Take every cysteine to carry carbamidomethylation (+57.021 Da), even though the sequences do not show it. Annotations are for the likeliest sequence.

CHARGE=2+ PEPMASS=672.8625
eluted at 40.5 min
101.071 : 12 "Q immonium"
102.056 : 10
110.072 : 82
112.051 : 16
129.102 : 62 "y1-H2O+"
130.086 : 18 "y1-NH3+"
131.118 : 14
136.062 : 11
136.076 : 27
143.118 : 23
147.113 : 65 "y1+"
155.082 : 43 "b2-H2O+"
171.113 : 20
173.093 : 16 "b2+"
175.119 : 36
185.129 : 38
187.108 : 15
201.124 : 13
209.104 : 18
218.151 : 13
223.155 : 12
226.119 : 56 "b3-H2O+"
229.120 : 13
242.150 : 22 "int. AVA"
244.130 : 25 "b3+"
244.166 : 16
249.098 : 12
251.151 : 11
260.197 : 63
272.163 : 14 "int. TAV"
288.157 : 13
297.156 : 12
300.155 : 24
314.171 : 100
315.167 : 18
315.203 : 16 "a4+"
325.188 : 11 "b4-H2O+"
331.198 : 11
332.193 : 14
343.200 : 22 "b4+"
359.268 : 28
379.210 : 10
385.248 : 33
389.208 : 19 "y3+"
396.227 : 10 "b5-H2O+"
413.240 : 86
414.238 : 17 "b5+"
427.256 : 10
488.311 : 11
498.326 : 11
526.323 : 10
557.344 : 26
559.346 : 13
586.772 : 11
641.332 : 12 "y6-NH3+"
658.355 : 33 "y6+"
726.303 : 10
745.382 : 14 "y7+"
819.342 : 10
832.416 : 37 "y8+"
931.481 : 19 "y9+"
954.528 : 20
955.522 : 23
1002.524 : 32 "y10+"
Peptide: ATAVAVSSPATNQK
Certainty: almost certain, 99%
PTMs: none; Formula: C56H97N17O21; Precursor error: +4.4 ppm; Backbone bonds with an ion: 9 of 13; Protein match: GYF domain-containing protein gyf-1 (gyf-1, Q09237); Residues: 936-949; Organism: Caenorhabditis elegans; Observed mass: 1343.710 Da

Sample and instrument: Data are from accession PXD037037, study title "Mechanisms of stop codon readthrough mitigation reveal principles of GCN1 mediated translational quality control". The study covers Caenorhabditis elegans and Homo sapiens. Digestion: trypsin. The measurements used Q Exactive HF as the mass spectrometer and HCD for fragmentation.